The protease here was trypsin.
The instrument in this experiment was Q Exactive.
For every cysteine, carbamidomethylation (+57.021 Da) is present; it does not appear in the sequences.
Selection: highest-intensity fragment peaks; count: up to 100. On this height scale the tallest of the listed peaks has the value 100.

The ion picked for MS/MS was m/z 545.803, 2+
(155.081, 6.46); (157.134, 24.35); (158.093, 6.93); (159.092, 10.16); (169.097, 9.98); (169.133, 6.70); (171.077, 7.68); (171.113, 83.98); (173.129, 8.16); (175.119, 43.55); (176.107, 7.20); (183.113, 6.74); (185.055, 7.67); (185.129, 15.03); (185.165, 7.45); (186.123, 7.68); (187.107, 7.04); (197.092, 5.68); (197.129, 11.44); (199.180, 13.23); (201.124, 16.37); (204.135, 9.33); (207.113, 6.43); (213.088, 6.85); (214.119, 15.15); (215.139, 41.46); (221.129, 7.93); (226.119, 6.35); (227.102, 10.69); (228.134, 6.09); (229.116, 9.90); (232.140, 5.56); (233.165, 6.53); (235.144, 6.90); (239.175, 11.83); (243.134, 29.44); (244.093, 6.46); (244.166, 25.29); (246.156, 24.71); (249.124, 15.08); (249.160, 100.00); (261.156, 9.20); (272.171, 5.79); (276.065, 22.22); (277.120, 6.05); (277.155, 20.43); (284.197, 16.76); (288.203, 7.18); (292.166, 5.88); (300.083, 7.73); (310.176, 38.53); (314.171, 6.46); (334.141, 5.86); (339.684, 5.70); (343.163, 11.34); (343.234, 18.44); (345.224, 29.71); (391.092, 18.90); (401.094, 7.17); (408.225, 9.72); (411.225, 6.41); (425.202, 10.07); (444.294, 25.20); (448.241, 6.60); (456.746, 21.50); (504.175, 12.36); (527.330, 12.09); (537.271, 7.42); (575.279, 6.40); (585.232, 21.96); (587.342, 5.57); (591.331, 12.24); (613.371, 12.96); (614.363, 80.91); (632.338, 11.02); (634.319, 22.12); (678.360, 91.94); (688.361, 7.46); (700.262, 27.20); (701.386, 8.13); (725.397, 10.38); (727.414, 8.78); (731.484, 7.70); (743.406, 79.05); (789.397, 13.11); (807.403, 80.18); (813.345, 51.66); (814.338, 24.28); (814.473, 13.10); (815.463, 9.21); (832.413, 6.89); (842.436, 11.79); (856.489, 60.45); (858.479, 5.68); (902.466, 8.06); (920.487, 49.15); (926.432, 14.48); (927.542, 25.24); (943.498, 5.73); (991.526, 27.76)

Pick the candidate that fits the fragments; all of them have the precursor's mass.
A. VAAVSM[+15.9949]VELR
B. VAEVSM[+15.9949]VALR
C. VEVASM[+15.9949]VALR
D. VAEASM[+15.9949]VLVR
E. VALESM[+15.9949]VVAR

VALESM[+15.9949]VVAR, candidate E.

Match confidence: 0.99
Labelled peaks:
175.119 y1
246.156 y2
345.224 y3
444.294 y4
591.331 y5
678.360 y6
339.684 y6++
807.403 y7
920.487 y8
991.526 y9
171.113 b2
284.197 b3
158.093 y1-NH3
527.330 y5-CH4SO
614.363 y6-CH4SO
743.406 y7-CH4SO
789.397 y7-H2O
856.489 y8-CH4SO
314.171 int. ALE
334.141 int. SM[+15.9949]V